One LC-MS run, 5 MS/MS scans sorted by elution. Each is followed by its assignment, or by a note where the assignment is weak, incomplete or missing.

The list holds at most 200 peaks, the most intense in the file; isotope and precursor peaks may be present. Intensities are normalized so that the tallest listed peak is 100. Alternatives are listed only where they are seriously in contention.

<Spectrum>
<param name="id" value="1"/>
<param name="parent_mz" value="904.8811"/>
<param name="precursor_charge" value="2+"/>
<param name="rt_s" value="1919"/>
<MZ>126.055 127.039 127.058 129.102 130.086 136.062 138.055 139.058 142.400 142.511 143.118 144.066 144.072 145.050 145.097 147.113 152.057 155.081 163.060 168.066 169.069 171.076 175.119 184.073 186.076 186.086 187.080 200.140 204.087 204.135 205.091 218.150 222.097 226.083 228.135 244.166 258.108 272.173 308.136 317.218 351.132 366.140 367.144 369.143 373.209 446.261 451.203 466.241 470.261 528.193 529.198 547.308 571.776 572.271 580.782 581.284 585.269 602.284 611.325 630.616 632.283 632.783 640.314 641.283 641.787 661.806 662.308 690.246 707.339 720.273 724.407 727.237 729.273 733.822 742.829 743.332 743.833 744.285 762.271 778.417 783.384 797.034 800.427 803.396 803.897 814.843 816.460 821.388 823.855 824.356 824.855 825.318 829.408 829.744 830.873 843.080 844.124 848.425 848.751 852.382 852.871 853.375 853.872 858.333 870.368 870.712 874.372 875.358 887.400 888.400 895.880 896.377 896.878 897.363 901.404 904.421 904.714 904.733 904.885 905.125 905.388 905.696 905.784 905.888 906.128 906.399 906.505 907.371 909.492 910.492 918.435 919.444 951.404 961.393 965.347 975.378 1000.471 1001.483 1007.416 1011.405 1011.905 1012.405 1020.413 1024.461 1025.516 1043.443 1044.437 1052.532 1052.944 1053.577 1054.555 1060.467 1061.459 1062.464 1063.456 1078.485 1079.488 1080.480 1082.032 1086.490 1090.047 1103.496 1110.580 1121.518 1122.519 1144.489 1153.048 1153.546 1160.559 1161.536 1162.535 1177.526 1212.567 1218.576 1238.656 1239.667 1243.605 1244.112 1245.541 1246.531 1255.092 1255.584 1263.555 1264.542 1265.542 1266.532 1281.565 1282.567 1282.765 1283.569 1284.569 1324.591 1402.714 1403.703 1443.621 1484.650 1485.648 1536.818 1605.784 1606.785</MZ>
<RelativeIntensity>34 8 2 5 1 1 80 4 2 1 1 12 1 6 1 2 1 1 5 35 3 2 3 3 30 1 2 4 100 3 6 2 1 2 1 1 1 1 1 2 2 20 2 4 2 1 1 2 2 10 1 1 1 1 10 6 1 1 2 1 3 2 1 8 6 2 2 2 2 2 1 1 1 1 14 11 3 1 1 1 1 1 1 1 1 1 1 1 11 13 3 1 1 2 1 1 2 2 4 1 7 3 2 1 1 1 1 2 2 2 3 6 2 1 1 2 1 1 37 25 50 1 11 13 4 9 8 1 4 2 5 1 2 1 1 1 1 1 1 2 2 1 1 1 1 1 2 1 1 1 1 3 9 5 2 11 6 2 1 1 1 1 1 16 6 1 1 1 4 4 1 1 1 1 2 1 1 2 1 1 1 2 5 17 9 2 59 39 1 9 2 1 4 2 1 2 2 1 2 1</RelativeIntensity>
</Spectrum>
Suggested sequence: QEN(+730.26)C(+57.02)TELGK (strong, 90%)
Identified fragments: 129.102: y1-H2O | 138.055: ox HexNAc fragment | 139.058: ox HexNAc fragment isotope | 144.066: ox HexNAc fragment | 147.113: y1 | 168.066: ox HexNAc-2H2O | 169.069: ox HexNAc-2H2O isotope | 186.076: ox HexNAc-H2O | 187.080: ox HexNAc-H2O isotope | 204.087: ox HexNAc | 204.135: y2 | 205.091: ox HexNAc isotope | 317.218: y3 | 366.140: ox HexHexNAc | 367.144: ox HexHexNAc isotope | 446.261: y4 | 528.193: ox Hex2HexNAc | 529.198: ox Hex2HexNAc isotope | 641.283: Y1++ | 641.787: Y1++ isotope | 707.339: y6 | 742.829: Y2++ | 743.332: Y2++ isotope | 743.833: Y2++ 2nd isotope | 821.388: y7 | 823.855: Y3++ | 824.356: Y3++ isotope | 824.855: Y3++ 2nd isotope | 875.358: b7 | 1078.485: Y0 | 1079.488: Y0 isotope | 1281.565: Y1 | 1282.567: Y1 isotope | 1283.569: Y1 2nd isotope | 1284.569: Y1 3rd isotope | 1484.650: Y2 | 1485.648: Y2 isotope

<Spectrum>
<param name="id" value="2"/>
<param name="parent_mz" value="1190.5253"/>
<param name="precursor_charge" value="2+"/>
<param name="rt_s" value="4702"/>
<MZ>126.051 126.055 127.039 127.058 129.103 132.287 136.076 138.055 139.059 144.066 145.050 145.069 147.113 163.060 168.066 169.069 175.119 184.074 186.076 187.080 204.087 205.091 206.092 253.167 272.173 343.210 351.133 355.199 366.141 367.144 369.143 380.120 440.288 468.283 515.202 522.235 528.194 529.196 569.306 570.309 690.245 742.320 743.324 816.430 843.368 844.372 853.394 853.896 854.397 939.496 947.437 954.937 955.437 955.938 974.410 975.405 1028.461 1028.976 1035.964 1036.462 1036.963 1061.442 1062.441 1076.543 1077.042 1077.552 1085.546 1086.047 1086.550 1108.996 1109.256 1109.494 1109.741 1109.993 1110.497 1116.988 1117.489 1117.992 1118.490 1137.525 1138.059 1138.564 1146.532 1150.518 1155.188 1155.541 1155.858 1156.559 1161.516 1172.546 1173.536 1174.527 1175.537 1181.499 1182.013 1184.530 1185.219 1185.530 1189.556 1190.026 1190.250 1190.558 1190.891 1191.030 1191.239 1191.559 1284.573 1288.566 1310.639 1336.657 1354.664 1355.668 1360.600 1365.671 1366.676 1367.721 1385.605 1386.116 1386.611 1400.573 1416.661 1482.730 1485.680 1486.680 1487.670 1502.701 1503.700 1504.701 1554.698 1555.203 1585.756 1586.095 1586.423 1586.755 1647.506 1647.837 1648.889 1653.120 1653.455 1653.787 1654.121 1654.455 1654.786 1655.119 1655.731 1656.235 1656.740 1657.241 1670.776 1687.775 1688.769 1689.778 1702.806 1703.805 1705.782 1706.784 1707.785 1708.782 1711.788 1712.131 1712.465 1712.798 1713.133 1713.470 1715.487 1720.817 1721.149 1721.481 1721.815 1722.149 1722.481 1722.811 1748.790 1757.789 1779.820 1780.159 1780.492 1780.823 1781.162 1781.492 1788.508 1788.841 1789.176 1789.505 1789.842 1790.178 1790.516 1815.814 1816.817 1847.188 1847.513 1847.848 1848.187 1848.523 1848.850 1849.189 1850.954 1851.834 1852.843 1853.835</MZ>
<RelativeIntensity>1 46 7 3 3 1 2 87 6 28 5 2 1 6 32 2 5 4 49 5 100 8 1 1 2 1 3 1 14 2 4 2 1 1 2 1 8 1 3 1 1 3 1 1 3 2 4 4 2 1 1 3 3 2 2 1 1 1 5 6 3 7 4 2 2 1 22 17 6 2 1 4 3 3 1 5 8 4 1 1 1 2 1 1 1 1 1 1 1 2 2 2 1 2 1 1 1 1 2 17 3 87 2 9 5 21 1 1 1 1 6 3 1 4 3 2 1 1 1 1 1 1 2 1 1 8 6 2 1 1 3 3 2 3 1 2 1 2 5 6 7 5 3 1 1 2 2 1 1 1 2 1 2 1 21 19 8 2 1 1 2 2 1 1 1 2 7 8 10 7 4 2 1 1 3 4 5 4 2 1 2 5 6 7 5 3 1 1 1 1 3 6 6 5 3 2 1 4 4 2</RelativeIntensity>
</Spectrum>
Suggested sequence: LTNISMTGYNTC(+57.02)K carrying about 876 Da of N-glycan of unsettled composition, taking the precursor as the M+1 isotope peak (strong, 90%)
Identified fragments: 129.103: y1-H2O | 136.076: imm. Y | 138.055: ox HexNAc fragment | 139.059: ox HexNAc fragment isotope | 144.066: ox HexNAc fragment | 145.069: ox HexNAc fragment isotope | 147.113: y1 | 168.066: ox HexNAc-2H2O | 169.069: ox HexNAc-2H2O isotope | 186.076: ox HexNAc-H2O | 187.080: ox HexNAc-H2O isotope | 204.087: ox HexNAc | 205.091: ox HexNAc isotope | 206.092: ox HexNAc 2nd isotope | 366.141: ox HexHexNAc | 367.144: ox HexHexNAc isotope | 522.235: y4 | 528.194: ox Hex2HexNAc | 529.196: ox Hex2HexNAc isotope | 742.320: y6 | 743.324: y6 isotope | 843.368: y7 | 844.372: y7 isotope | 853.394: Y1++ | 853.896: Y1++ isotope | 854.397: Y1++ 2nd isotope | 954.937: Y2++ | 955.437: Y2++ isotope | 955.938: Y2++ 2nd isotope | 974.410: y8 | 975.405: y8 isotope | 1035.964: Y3++ | 1036.462: Y3++ isotope | 1036.963: Y3++ 2nd isotope | 1061.442: y9 | 1062.441: y9 isotope | 1116.988: Y4++ | 1117.489: Y4++ isotope | 1117.992: Y4++ 2nd isotope | 1118.490: Y4++ 3rd isotope | 1174.527: y10 | 1175.537: y10 isotope | 1502.701: Y0 | 1503.700: Y0 isotope | 1504.701: Y0 2nd isotope | 1705.782: Y1 | 1706.784: Y1 isotope | 1707.785: Y1 2nd isotope | 1708.782: Y1 3rd isotope | 1851.834: Y1+Fuc | 1852.843: Y1+Fuc isotope | 1853.835: Y1+Fuc 2nd isotope

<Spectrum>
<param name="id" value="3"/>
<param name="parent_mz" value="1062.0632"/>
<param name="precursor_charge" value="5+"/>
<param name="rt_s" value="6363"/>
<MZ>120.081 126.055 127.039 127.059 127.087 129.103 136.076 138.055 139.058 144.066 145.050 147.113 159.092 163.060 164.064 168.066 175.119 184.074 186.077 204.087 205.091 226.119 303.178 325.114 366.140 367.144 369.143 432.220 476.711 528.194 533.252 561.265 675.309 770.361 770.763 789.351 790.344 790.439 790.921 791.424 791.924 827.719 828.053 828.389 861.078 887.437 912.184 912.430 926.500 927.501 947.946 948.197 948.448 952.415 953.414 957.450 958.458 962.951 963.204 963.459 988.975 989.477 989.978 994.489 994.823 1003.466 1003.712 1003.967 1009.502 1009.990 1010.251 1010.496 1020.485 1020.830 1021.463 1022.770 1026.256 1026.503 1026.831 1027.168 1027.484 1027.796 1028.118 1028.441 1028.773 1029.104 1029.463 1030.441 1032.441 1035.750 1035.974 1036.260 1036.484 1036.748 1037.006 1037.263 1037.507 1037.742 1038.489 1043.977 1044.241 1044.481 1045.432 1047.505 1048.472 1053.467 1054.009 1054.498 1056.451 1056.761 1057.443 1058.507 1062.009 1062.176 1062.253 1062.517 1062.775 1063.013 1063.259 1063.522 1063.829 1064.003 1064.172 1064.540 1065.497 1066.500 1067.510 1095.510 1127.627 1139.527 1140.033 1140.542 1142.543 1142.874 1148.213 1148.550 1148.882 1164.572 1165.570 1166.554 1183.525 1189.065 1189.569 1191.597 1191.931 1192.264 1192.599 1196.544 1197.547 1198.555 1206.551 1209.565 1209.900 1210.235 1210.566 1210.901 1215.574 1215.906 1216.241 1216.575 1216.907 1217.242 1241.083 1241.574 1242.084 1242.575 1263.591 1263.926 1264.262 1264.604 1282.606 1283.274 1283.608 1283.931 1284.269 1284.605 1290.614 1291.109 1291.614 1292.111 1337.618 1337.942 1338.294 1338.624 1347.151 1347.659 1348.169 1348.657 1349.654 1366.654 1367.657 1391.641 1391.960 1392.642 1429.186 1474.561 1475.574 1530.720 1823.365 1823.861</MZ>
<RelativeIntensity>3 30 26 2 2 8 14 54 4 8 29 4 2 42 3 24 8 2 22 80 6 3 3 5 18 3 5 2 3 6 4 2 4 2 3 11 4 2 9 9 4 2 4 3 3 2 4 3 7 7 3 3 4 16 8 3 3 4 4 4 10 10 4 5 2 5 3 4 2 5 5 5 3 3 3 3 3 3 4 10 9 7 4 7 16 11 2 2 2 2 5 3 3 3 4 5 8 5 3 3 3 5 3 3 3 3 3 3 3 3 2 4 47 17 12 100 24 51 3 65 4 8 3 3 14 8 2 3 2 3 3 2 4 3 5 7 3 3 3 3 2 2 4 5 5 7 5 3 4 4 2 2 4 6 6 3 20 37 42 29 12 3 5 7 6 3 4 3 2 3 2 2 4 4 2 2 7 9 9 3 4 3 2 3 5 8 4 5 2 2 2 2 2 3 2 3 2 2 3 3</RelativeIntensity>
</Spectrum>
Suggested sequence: unassigned

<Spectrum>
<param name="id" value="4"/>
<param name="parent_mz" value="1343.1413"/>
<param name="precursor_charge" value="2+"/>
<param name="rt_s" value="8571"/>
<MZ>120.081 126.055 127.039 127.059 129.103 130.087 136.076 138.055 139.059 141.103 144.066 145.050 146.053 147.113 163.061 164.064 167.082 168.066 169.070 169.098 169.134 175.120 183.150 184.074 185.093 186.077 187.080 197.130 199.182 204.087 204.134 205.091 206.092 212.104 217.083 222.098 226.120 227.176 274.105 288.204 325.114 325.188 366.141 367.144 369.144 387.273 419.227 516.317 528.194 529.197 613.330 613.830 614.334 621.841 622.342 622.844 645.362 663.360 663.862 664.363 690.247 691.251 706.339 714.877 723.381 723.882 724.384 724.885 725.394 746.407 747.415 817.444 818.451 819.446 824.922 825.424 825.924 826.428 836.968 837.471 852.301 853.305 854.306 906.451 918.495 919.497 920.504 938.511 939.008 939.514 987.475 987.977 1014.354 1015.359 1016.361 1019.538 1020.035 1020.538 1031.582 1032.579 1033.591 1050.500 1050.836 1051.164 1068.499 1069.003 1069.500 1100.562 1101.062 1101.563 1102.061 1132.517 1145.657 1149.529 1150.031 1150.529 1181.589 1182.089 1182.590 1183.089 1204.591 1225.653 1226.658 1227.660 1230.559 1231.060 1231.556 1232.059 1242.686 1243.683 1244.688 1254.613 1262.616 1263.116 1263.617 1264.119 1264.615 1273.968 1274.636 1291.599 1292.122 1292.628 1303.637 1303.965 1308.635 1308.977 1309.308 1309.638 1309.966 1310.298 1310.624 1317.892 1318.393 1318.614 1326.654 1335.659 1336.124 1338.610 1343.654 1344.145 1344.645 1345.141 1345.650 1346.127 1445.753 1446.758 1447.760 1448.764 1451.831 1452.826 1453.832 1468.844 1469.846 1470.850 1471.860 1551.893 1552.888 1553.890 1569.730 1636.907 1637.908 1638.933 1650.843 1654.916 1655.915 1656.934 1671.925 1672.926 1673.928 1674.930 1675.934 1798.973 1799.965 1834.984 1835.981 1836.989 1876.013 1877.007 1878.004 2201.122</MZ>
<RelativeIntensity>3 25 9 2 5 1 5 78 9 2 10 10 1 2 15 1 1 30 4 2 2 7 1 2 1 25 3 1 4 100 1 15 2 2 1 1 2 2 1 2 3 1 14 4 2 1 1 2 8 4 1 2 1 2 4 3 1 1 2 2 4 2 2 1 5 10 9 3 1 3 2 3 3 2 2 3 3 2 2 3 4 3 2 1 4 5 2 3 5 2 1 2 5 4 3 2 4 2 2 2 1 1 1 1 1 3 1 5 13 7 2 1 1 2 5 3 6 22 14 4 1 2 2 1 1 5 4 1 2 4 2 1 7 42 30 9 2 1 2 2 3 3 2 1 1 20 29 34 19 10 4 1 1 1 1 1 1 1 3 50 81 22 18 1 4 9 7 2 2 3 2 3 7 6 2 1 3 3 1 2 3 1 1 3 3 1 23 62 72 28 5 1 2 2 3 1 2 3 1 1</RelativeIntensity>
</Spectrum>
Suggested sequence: LLPN(+1216.42)LTATEEVLR (strong, 90%)
Identified fragments: 138.055: ox HexNAc fragment | 139.059: ox HexNAc fragment isotope | 144.066: ox HexNAc fragment | 168.066: ox HexNAc-2H2O | 169.070: ox HexNAc-2H2O isotope | 175.120: y1 | 186.077: ox HexNAc-H2O | 187.080: ox HexNAc-H2O isotope | 199.182: a2 | 204.087: ox HexNAc | 205.091: ox HexNAc isotope | 206.092: ox HexNAc 2nd isotope | 227.176: b2 | 288.204: y2 | 325.188: internal LPN | 366.141: ox HexHexNAc | 367.144: ox HexHexNAc isotope | 516.317: y4 | 528.194: ox Hex2HexNAc | 529.197: ox Hex2HexNAc isotope | 613.330: y11-NH3++ | 621.841: y11++ | 746.407: y6 | 747.415: y6 isotope | 817.444: y7 | 818.451: y7 isotope | 918.495: y8 | 919.497: y8 isotope | 920.504: y8 2nd isotope | 1031.582: y9 | 1225.653: y11-NH3 | 1468.844: Y0 | 1671.925: Y1

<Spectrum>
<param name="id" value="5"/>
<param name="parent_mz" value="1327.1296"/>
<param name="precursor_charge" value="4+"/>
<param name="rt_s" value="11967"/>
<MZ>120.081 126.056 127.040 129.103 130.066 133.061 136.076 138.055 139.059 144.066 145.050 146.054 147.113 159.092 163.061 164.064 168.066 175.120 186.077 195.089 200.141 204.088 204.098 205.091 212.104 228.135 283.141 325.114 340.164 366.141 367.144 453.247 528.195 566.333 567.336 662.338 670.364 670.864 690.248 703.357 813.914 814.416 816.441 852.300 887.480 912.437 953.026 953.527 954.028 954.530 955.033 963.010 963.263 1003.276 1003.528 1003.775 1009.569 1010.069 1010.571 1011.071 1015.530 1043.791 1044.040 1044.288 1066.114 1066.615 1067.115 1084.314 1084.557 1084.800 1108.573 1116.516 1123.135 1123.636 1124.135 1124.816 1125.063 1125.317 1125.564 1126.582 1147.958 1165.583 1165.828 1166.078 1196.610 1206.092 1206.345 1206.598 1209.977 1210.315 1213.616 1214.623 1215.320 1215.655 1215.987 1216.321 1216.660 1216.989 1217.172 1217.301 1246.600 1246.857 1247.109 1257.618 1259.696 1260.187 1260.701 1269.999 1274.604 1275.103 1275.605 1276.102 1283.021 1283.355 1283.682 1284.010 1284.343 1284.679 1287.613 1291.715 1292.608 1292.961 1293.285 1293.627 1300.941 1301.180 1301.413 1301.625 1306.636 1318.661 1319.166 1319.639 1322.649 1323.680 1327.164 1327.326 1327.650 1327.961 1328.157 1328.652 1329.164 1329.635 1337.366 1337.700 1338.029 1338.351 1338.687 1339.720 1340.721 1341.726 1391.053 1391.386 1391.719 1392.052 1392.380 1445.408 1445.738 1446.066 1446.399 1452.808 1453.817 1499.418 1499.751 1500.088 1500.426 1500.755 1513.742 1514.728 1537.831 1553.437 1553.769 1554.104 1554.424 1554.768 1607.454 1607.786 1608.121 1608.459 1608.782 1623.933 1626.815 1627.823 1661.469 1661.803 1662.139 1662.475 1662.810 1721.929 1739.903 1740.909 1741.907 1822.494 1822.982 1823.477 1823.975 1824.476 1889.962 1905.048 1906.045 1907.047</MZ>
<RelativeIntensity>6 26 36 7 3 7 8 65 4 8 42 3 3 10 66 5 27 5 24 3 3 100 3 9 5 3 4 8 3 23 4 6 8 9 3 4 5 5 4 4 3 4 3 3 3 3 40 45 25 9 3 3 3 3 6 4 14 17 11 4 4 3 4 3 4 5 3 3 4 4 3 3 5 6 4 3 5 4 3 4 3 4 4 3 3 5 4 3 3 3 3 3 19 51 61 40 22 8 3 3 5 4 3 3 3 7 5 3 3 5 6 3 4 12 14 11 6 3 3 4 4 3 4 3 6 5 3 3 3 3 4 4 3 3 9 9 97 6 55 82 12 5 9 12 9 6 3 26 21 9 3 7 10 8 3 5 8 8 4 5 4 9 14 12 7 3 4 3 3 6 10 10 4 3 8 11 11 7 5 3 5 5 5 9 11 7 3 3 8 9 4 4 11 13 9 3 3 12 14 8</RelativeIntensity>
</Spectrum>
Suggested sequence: GHSN(+1864.63)VTLTLSWNIIPNAGLLPNIQALGQHSFK (strong, 90%)
Identified fragments: 120.081: imm. F | 129.103: y1-H2O | 138.055: ox HexNAc fragment | 139.059: ox HexNAc fragment isotope | 144.066: ox HexNAc fragment | 147.113: y1 | 159.092: imm. W | 168.066: ox HexNAc-2H2O | 186.077: ox HexNAc-H2O | 195.089: b2 | 200.141: internal NI-CO | 204.088: ox HexNAc | 205.091: ox HexNAc isotope | 212.104: internal PN | 228.135: internal NI | 283.141: internal PNA | 340.164: internal PNAG | 366.141: ox HexHexNAc | 367.144: ox HexHexNAc isotope | 453.247: b9-H2O++ | 528.195: ox Hex2HexNAc | 566.333: internal PNAGLL | 567.336: internal PNAGLL isotope | 670.364: y12++ | 670.864: y12++ isotope | 703.357: y6 | 887.480: y8 | 953.026: y18++ | 953.527: y18++ isotope | 954.028: y18++ 2nd isotope | 954.530: y18++ 3rd isotope | 1009.569: y19++ | 1010.069: y19++ isotope | 1010.571: y19++ 2nd isotope | 1011.071: y19++ 3rd isotope | 1015.530: y9 | 1066.114: y20++ | 1066.615: y20++ isotope | 1067.115: y20++ 2nd isotope | 1123.135: y21++ | 1123.636: y21++ isotope | 1124.135: y21++ 2nd isotope | 1196.610: b11 | 1215.320: Y1+++ | 1215.655: Y1+++ isotope | 1215.987: Y1+++ 2nd isotope | 1216.321: Y1+++ 3rd isotope | 1283.021: Y2+++ | 1283.355: Y2+++ isotope | 1283.682: Y2+++ 2nd isotope | 1284.010: Y2+++ 3rd isotope | 1339.720: y12 | 1340.721: y12 isotope | 1341.726: y12 2nd isotope | 1391.053: Y4+++ | 1391.386: Y4+++ isotope | 1391.719: Y4+++ 2nd isotope | 1392.052: Y4+++ 3rd isotope | 1452.808: y13 | 1453.817: y13 isotope | 1905.048: y18 | 1906.045: y18 isotope | 1907.047: y18 2nd isotope

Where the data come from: The sample was obtained from Bombyx mori. Proteins were subjected to digestion with trypsin. Acquisition: HCD on Q Exactive HF.